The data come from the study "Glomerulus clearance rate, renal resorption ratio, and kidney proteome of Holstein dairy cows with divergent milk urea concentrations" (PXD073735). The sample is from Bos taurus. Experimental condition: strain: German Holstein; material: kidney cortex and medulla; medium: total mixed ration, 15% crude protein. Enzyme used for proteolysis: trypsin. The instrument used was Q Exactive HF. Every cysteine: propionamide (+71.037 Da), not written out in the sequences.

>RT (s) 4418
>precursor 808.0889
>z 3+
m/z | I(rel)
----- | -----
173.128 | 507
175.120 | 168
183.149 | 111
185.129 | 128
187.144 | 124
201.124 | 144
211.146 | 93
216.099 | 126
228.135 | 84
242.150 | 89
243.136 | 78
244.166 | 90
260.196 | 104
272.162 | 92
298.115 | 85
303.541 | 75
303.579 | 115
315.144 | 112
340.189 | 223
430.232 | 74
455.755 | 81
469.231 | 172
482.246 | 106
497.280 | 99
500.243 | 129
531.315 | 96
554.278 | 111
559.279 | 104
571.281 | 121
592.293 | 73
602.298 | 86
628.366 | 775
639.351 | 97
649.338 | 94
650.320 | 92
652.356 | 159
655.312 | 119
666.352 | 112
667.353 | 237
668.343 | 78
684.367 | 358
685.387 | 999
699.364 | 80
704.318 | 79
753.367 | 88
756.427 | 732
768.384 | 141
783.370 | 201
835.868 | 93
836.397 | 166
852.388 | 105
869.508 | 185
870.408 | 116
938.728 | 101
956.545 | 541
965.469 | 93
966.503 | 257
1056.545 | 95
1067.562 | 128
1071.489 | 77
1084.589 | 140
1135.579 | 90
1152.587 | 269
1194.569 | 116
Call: LASQGNLPLEEWQSLAGPPSSKL
Certainty: almost certain
Modifications: none
Elemental formula: C108H172N28O35
Theoretical neutral mass: 2421.2540 Da
Precursor mass error: -3.8 ppm
Explained intensity: 67%
Backbone bonds with an ion: 13 of 22
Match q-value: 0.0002
Species: Bos taurus
Order not shown by the fragments: L1-A2, Q4-N6, P8-E11, P19-S21, K22-L23
Fragment matches:
* 685.387 = y7
* 628.366 = y6
* 756.427 = y8
* 956.545 = y10
* 173.128 = int(SL-28)
* 684.367 = b7
* 1152.587 = b11
* 667.353 = b7-17
* 340.189 = int(PLE)
* 783.370 = int(PLEEWQ)
* 869.508 = y9
* 469.231 = int(PLEE)
* 201.124 = int(SL)
* 1084.589 = y11
* 1067.562 = y11-17
* 185.129 = b2
* 216.099 = int(SQ)
* 571.281 = b6
* 655.312 = int(PLEEW)
* 666.352 = b7-18
* 315.144 = int(WQ)
* 183.149 = int(LP-28)
* 260.196 = y2
* 531.315 = y5
* 211.146 = int(LP)
* 272.162 = b3
* 244.166 = a3
* 1135.579 = b11-17
* 242.150 = int(LAG)
* 228.135 = int(NL)
* 243.136 = int(LE)